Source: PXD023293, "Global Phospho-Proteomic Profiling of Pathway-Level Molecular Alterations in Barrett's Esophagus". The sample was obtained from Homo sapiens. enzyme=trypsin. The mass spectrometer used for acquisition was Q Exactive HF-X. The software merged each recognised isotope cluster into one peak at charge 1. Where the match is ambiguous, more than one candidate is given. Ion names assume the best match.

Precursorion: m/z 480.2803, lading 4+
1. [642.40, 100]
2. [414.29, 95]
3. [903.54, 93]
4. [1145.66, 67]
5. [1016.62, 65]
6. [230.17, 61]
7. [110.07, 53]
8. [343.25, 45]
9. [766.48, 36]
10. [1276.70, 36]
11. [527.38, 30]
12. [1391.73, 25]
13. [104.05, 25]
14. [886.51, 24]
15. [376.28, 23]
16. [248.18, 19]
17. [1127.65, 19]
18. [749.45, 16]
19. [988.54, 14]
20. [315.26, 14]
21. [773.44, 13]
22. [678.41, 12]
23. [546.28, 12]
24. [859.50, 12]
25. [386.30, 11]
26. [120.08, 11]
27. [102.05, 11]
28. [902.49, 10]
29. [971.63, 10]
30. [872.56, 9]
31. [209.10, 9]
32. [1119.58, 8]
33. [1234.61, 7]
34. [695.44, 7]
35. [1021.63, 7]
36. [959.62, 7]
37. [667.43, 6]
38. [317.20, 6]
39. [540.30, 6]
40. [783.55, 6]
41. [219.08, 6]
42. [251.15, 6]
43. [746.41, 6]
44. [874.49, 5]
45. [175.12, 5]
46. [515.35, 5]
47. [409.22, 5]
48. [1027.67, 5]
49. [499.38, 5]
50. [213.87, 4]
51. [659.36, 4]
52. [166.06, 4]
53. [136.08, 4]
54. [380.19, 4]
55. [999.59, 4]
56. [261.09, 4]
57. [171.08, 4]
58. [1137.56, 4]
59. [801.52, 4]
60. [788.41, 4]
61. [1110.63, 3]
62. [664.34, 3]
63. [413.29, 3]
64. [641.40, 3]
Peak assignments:
Imm-E: 102.05
Imm-M: 104.05
Imm-H: 110.07
Imm-Y: 136.08
internal HA: 209.10
cleaved tag: 230.17
internal IH: 251.15
internal ME: 261.09
a_1: 315.26
b_1: 343.25
y_1: 376.28
internal EIH: 380.19
a_2: 386.30
b_2: 414.29
a_3: 499.38
y_2-NH3: 515.35
b_3: 527.38
b_4: 642.40
y_3-NH3: 678.41
y_3: 695.44
y_4-NH3: 749.45
y_4: 766.48
b_5: 773.44
a_6: 874.49
y_5-NH3: 886.51
b_6: 902.49
y_5: 903.54
y_6-NH3: 999.59
y_6: 1016.62
y_7-H2O: 1127.65
y_7: 1145.66
y_8: 1276.70
y_9: 1391.73
Top candidate: (tmt)-LALDMEIHAYRK(tmt)
Est. probability: 99%
PTMs: a TMT 6/10/11-plex tag on the N-terminus and a TMT 6/10/11-plex tag on K12 | Calculated monoisotopic mass: 1917.0912 Da | Precursor error: +0.5 ppm | Matched intensity: 82% | Backbone bonds with an ion: 10 of 11 | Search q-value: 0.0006 | Protein match: Prelamin-A/C (LMNA, P02545) | Protein positions: 367-378 | Organism: Homo sapiens | Precursor neutral mass: 1917.092 Da